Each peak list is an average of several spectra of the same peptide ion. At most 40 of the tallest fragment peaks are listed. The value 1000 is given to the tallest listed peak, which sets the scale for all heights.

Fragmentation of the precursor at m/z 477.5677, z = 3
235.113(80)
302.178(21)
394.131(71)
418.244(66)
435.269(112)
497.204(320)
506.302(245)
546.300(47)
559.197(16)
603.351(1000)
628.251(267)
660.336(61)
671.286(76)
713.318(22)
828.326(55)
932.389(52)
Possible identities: {"PHFDMAEPAFLR": 0.99}
Modified residues: none | Bond coverage: 6 of 11 | Order not shown by the fragments: P1-H2, F3-D4, A6-E7, F10-R12
Fragment matches: 235.113 = b2 | 302.178 = y5^2 | 394.131 = int FDM | 418.244 = y3-NH3 | 435.269 = y3 | 497.204 = b4 | 506.302 = y4 | 603.351 = y5 | 628.251 = b5 | 828.326 = b7

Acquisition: Sample source (organism): Zea mays. The experiment used CID for fragmentation.